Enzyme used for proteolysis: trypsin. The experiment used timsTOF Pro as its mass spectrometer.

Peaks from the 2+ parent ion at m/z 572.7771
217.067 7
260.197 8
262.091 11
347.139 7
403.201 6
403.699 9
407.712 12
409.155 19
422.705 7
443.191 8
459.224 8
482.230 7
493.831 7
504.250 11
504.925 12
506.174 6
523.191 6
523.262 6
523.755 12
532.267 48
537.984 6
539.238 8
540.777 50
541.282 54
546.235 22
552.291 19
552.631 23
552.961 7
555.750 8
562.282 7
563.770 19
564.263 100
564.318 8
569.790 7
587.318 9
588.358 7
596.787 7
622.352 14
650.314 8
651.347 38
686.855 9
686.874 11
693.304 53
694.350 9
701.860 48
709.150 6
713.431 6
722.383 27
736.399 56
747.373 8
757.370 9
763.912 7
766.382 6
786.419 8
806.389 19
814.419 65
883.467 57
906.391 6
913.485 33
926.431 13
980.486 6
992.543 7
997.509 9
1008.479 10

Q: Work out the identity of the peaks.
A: 260.197 (y_2), 622.352 (y_5), 736.399 (y_6), 883.467 (y_7), 997.509 (y_8), 409.155 (b_3), 523.191 (b_4), 980.486 (y_8-NH3), 506.174 (b_4-NH3), 540.777 (precursor-CH4SO^2+), 563.770 (precursor-H2O^2+), 564.263 (precursor-NH3^2+), 541.282 (precursor-CH4SO^2+ iso1)

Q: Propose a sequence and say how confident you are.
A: M(ox)NFNNFTIK
Confidence: 99%

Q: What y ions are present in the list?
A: y2, y5, y6, y7 and y8.

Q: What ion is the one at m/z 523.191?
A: Ion b_4 is the peak at m/z 523.191: the first 4 residues (MNFN), charge 1+.

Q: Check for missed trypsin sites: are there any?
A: Count: 0.

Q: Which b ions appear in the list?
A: b3 and b4.